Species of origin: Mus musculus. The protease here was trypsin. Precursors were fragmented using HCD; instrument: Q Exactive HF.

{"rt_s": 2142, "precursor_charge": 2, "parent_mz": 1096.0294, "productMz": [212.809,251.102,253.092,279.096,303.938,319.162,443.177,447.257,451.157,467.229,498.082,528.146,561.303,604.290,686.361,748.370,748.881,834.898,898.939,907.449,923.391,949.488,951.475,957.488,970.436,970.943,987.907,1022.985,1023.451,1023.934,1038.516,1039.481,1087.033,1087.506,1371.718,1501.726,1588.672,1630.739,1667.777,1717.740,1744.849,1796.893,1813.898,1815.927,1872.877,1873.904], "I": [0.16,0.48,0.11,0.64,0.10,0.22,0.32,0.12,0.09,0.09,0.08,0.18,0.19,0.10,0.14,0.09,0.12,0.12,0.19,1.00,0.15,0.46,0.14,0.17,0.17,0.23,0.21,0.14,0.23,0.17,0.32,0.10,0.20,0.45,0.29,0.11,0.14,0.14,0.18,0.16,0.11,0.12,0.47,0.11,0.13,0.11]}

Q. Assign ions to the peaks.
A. y3 +GDK = 319.162; y4 +K = 447.257; y5 +N = 561.303; y12 = 1371.718; y12++ = 686.361; y16 = 1813.898; y16++ = 907.449; y18++ +YV = 1038.516; b2 +DY = 279.096; b13 = 1501.726; b14 +E = 1630.739; b16 +NK = 1872.877; b18++ +GD = 1022.985; y16-NH3 = 1796.893; y16-NH3++ = 898.939; a2 = 251.102; precursor-H2O++ = 1087.033; precursor-NH3++ = 1087.506; int. PTED = 443.177

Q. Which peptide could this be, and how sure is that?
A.
1) DYVPTEDSPRLEVENKGDK, 0.99